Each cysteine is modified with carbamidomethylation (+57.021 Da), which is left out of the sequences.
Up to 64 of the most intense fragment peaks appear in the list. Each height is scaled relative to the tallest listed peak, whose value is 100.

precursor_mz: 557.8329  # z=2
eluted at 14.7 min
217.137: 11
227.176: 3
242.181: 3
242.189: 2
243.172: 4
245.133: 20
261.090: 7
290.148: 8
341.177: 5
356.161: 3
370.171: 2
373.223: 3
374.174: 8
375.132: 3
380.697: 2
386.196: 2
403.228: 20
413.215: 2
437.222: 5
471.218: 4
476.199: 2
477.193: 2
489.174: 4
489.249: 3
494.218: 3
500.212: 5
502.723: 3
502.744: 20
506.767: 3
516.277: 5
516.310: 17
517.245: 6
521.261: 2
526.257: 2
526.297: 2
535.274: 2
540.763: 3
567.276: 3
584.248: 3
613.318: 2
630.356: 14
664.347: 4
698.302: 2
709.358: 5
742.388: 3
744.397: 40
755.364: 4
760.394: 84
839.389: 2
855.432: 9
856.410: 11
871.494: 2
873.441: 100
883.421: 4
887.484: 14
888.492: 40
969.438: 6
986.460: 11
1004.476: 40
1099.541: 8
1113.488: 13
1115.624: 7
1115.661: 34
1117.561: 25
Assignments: b2 at 227.176; y3-NH3 at 341.177; int GTNP at 370.171; int KPF at 373.223; y7++ at 380.697; y5 at 516.277; y7-H2O at 742.388; y7 at 760.394; b8 at 871.494; y8 at 888.492
Rank 1: LLKPFGTNPK (40%); or another sequence or form (60%)

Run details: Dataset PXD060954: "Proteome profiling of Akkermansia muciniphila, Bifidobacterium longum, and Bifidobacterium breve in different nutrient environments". Biological source: Akkermansia muciniphila ATCC BAA-835. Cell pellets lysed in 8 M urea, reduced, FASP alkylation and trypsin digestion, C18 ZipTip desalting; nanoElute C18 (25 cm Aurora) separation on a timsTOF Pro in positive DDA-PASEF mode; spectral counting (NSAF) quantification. Sample conditions: strain: ATCC BAA-835; treatment: monoculture; medium: BHI base medium; material: cell pellet; time: 24 h. Digested with trypsin. Data were collected on timsTOF Pro.